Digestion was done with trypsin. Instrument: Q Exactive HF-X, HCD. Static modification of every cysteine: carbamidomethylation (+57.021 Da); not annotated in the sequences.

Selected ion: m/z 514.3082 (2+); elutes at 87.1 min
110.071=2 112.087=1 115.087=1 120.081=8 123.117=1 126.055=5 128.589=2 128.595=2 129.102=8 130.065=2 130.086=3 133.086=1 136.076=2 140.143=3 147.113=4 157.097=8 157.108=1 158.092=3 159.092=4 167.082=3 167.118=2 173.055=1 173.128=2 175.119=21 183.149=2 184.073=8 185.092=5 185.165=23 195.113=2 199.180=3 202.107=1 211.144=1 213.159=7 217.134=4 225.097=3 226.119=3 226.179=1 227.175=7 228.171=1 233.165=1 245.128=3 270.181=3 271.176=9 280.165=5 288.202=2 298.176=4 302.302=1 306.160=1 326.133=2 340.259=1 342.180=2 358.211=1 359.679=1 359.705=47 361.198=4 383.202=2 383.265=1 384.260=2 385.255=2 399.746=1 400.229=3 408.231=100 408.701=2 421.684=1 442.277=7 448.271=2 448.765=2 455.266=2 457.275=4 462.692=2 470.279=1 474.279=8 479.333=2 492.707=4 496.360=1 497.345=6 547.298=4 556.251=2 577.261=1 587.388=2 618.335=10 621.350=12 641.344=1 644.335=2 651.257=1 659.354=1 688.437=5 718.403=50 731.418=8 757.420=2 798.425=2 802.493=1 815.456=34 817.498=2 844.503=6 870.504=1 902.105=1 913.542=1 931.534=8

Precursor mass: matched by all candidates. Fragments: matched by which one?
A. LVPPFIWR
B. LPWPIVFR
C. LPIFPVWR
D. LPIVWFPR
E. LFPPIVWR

Selected: A, LVPPFIWR. b and y ions matched: 9 for A, 2 for B, 3 for C, 2 for D and 4 for E.

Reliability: high, 99%
Matched peaks: 112.087 is imm. R-NH3; 120.081 is imm. F; 157.108 is y(1)-H2O; 158.092 is y(1)-NH3; 159.092 is imm. W; 167.118 is int. PP-CO; 175.119 is y(1); 185.165 is a(2); 195.113 is int. PP; 213.159 is b(2); 217.134 is int. PF-CO; 245.128 is int. PF; 342.180 is int. PPF; 358.211 is int. PFI; 359.705 is y(5)++; 361.198 is y(2); 408.231 is y(6)++; 455.266 is int. PPFI; 474.279 is y(3); 621.350 is y(4); 641.344 is int. PPFIW; 718.403 is y(5); 798.425 is y(6)-NH3; 815.456 is y(6)